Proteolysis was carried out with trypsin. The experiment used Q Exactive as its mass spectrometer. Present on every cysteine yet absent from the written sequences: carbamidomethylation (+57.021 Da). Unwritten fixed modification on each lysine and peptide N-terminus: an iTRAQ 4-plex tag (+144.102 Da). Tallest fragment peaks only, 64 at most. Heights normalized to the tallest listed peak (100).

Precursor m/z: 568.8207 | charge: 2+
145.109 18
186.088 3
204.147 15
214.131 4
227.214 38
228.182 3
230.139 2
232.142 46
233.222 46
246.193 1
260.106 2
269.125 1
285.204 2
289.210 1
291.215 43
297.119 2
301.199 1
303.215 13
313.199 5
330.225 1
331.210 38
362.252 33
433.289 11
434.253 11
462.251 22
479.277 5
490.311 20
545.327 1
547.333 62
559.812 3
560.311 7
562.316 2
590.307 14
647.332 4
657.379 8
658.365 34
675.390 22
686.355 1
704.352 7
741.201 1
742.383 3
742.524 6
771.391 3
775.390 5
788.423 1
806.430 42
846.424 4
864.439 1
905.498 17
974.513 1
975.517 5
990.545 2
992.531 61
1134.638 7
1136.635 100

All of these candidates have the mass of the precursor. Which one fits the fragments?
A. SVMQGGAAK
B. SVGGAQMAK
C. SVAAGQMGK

A, i.e. SVMQGGAAK. Matched b and y ions per candidate: 16 for A, 8 for B and 8 for C.

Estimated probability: 0.99
Explained peaks: 145.109 (tag ion); 186.088 (QG internal); 204.147 (a1); 232.142 (b1); 260.106 (MQ internal); 291.215 (y1); 303.215 (a2); 313.199 (b2-H2O); 331.210 (b2); 362.252 (y2); 433.289 (y3); 434.253 (a3); 462.251 (b3); 490.311 (y4); 547.333 (y5); 559.812 (prec-H2O 2+); 560.311 (prec-NH3 2+); 562.316 (a4); 590.307 (b4); 647.332 (b5); 658.365 (y6-NH3); 675.390 (y6); 704.352 (b6); 775.390 (b7); 806.430 (y7); 846.424 (b8); 905.498 (y8); 1136.635 (prec)